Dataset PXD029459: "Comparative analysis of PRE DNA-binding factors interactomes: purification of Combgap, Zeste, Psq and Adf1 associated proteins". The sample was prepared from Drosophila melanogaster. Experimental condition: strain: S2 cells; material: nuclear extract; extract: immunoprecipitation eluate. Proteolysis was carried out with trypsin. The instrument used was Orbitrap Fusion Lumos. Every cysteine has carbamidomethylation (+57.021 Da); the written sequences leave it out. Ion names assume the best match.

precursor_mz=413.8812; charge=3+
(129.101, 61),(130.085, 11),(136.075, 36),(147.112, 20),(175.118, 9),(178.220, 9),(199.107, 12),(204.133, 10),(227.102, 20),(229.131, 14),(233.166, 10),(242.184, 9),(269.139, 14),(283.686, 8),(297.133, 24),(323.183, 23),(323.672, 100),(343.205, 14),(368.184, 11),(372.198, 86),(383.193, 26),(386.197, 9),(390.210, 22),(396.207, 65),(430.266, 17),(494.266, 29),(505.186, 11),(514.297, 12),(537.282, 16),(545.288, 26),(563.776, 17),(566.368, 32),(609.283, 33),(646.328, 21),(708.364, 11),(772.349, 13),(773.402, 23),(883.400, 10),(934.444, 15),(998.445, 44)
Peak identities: {"147.112": "y1+ +K", "494.266": "y4+ +SM(ox)L", "609.283": "y5+ +D", "772.349": "y6+ +Y", "998.445": "y8+ +PE", "563.776": "y9++ +K", "242.184": "b2+ +LK", "129.101": "y1-H2O+", "130.085": "y1-NH3+", "390.210": "y3-NH3+", "430.266": "y4-CH4SO+", "545.288": "y5-CH4SO+", "934.444": "y8-CH4SO+", "505.186": "internal-PEYD", "136.075": "imm Y"}
Top hit: LKPEYDSM(ox)LK (near certain, 99%)
Modified residues: oxidation on M8
Molecular formula: C55H90N12O18S
Calculated monoisotopic mass: 1238.6217 Da
Error: +0.1 ppm
Intensity explained: 38%
Cleavages seen: 6 of 9
Measured neutral mass: 1238.622 Da
Residues the ladder does not order: P3-E4, S7-L9